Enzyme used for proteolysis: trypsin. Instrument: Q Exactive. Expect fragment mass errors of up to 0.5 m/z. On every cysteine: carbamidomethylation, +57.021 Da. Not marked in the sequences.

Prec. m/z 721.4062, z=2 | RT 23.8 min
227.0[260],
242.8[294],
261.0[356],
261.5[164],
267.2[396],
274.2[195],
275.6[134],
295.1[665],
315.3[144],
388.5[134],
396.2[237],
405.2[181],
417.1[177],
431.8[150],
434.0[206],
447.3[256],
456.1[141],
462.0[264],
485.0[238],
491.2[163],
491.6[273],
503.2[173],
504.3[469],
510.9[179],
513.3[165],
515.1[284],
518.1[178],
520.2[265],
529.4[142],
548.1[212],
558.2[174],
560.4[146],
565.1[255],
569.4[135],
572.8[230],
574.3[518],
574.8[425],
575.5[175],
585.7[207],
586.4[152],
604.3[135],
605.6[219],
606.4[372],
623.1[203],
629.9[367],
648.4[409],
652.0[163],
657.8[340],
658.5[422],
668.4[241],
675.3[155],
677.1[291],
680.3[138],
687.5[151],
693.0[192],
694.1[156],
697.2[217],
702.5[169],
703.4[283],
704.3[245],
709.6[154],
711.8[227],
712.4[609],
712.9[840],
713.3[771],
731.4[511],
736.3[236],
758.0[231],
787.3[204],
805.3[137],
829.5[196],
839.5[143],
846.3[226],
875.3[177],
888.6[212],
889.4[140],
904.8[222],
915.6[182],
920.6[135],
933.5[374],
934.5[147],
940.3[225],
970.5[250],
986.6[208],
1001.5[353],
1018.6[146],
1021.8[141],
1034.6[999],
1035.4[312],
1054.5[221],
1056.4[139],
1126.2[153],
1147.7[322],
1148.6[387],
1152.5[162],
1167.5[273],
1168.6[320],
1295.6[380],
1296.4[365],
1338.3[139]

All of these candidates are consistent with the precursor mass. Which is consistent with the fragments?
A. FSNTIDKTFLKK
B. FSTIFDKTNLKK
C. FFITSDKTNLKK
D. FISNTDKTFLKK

C, i.e. FFITSDKTNLKK.

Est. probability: 99%
Annotated peaks: 267.2 (a2), 295.1 (b2), 491.2 (b4-18), 574.3 (y10^2+), 712.4 (prec-18^2+), 731.4 (y6), 829.5 (y7-17), 839.5 (b7), 846.3 (y7), 933.5 (y8), 934.5 (y8 13C), 940.3 (b8), 1034.6 (y9), 1035.4 (y9 13C), 1054.5 (b9), 1147.7 (y10), 1167.5 (b10), 1295.6 (b11)